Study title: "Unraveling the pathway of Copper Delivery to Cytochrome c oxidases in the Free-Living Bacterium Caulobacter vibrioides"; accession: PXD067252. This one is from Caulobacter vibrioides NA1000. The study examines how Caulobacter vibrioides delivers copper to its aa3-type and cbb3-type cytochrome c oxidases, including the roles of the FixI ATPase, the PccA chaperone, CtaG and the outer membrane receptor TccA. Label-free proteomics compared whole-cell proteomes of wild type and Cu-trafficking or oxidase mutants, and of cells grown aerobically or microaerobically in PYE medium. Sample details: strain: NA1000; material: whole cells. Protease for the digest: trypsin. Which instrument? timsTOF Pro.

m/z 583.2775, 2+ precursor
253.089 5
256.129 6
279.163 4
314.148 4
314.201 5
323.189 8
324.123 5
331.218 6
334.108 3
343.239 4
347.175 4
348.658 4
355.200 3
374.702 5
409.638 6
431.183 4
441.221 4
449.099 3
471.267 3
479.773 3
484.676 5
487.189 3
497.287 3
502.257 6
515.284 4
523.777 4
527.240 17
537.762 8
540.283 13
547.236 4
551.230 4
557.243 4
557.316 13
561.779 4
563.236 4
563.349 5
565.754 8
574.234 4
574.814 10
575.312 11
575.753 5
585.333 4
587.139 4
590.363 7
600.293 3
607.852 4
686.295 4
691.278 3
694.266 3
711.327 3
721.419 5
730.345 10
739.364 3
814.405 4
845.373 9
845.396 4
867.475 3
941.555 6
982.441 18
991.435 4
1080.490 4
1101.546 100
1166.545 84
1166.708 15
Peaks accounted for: y4 at 557.316, y4-NH3 at 540.283, y2 at 331.218, b4 at 347.175, b9 at 991.435
Suggested sequence: GFAAM[Oxidation]DPERR
Est. probability: 0.90
Competing matches: none
Modifications: oxidation on M5; Calculated mass: 1164.5346 Da; Precursor error: +5.0 ppm; Bond coverage: 4 of 9; Source protein: General stress protein GsiB (CCNA_01236, A0A0H3C7G4); Position in protein: 22-31; Species: Caulobacter vibrioides